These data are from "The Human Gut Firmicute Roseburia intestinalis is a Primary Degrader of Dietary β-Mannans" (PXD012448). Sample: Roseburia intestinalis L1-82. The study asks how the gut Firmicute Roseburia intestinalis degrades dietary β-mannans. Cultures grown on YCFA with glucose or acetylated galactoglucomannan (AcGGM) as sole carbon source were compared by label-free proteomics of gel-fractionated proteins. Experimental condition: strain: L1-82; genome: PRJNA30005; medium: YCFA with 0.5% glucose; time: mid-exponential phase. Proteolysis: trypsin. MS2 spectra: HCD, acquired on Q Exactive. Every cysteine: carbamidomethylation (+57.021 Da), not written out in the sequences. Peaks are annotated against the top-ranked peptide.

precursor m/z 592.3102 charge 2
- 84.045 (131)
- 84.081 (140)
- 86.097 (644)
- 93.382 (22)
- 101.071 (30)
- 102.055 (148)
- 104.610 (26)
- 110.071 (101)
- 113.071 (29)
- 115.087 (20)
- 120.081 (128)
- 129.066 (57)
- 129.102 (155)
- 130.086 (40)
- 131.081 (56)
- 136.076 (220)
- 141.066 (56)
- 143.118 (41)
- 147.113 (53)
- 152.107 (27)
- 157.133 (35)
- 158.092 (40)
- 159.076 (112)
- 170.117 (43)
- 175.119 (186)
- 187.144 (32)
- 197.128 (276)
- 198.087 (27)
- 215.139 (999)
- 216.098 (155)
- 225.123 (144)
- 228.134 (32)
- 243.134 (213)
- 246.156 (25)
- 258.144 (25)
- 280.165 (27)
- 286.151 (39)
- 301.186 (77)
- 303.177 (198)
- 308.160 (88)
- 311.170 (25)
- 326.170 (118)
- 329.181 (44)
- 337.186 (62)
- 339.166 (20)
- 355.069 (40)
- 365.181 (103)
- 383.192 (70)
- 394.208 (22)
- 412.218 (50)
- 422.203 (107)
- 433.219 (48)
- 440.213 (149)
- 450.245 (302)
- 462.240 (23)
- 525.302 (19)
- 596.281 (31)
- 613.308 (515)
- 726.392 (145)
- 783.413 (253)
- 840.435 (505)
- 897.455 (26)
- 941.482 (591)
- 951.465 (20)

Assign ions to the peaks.
175.12 [y1], 246.16 [y2], 303.18 [y3], 450.25 [y4], 613.31 [y5], 726.39 [y6], 783.41 [y7], 840.44 [y8], 941.48 [y9], 243.13 [b2], 158.09 [y1-NH3], 286.15 [y3-NH3], 433.22 [y4-NH3], 596.28 [y5-NH3], 462.24 [y9-H2O^2+], 225.12 [b2-H2O], 326.17 [b3-H2O], 383.19 [b4-H2O], 440.21 [b5-H2O], 102.06 [a1], 215.14 [a2], 101.07 [internal GA-CO], 129.07 [internal GA], 131.08 [internal TG-CO], 141.07 [internal TG-H2O], 159.08 [internal TG], 198.09 [internal TGG-H2O], 216.10 [internal TGG], 228.13 [internal GGL], 329.18 [internal LTGG], 84.05 [imm E-H2O], 86.10 [imm L/I], 120.08 [imm F], 136.08 [imm Y]

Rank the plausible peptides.
ELTGGLYFGAR, probability 99%

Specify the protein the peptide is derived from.
3-isopropylmalate dehydrogenase (leuB, A0AAQ2Z883), residues 140 to 150.

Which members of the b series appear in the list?
b2.

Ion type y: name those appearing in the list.
y1, y2, y3, y4, y5, y6, y7, y8 and y9.

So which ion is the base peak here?
m/z 215.139 = a2; the first 2 residues (EL), charge 1+, minus CO.